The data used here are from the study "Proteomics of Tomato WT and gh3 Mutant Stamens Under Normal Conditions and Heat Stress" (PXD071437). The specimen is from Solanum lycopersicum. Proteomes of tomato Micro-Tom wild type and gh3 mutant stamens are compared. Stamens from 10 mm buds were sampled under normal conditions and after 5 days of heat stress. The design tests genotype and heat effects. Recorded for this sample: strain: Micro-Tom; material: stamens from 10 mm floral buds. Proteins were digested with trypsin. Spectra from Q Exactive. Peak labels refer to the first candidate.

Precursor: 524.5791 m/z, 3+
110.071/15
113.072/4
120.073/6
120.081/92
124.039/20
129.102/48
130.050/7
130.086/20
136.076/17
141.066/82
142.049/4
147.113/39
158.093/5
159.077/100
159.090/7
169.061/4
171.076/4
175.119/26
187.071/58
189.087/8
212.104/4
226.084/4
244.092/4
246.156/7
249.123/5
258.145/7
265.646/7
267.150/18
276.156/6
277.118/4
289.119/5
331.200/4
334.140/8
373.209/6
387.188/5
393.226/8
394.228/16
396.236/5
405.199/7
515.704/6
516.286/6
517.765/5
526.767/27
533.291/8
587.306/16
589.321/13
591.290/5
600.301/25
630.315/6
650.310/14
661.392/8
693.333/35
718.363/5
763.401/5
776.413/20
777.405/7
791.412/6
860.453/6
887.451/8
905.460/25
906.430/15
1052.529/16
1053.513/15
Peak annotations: y1 +K 147.113 | y2 +E 276.156 | y3 +E 405.199 | y4 +K 533.291 | y4^2 267.150 | y5 +K 661.392 | y5^2 331.200 | y6 +D 776.413 | y7 +E 905.460 | y8 +F 1052.529 | y8^2 526.767 | y9^2 +F 600.301 | y11^2 +GE 693.333 | b2 +GE 187.071 | b3 +G 244.092 | y1-18 129.102 | y1-17 130.086 | y2-18 258.145 | y3-18 387.188 | y7-18 887.451 | y8-18^2 517.765 | y9-18^2 591.290 | b2-18 169.061 | b3-18 226.084 | a2 159.077 | int. EF-28 249.123 | int. EF 277.118 | int. GEF 334.140 | Imm-F 120.081
Peptide candidates:
* GEGEFFEDKKEEK, probability 99%
Modifications: none
Monoisotopic mass: 1570.7151 Da
Mass error: +0.2 ppm
Explained intensity: 62%
Bond coverage: 11 of 12
Protein match: Large ribosomal subunit protein uL6 N-terminal domain-containing protein (LOC101250600, A0A3Q7GMA5)
Location: 168-180
Precursor neutral mass: 1570.715 Da
Residues whose order the peaks leave open: G1-E2